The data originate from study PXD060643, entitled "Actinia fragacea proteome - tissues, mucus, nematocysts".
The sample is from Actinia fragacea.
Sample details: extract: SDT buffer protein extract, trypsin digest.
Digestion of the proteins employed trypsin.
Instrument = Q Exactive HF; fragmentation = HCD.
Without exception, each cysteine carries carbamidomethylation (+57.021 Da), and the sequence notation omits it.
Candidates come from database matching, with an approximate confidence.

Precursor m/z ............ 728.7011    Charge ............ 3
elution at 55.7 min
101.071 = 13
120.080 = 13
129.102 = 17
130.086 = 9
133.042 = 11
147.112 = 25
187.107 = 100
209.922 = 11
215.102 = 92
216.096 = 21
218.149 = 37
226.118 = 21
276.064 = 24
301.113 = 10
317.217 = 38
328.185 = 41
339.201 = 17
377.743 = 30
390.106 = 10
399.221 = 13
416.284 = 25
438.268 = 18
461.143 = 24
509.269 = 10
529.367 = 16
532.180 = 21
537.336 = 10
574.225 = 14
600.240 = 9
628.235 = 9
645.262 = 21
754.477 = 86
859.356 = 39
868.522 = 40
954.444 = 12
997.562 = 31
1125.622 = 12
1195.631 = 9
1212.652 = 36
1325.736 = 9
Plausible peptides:
1. DVLACDNALSQENPQLVVAK (confident, 99%)
Formula: C92H154N26O33S
Calculated monoisotopic mass: 2183.0892 Da
Mass error: -3.6 ppm
Matched intensity: 88%
Backbone bonds with an ion: 14 of 19
Source protein: Vinculin (LOC116293823, A0A6P8HPZ5)
Observed mass: 2183.081 Da
Residues the ladder does not order: D1-V2, C5-A8, P14-Q15
Peak annotations: a2 at 187.11; b2 at 215.10; y7 at 754.48; b3 at 328.19; y8 at 868.52; b8 at 859.36; y3 at 317.22; y2 at 218.15; y11 at 1212.65; y9 at 997.56; y7^2 at 377.74; y1 at 147.11; y4 at 416.28; internal-CD at 276.06; internal-ACDN at 461.14; internal-SQ at 216.10; internal-PQ at 226.12; internal-PQLV at 438.27; internal-PQL at 339.20; y1-18 at 129.10; y5 at 529.37; b4 at 399.22; Imm-Q at 101.07; y10 at 1125.62; Imm-C(cam) at 133.04; internal-CDN at 390.11; internal-DNA at 301.11; internal-PQLVV at 537.34; y12 at 1325.74; y1-17 at 130.09; y11-17 at 1195.63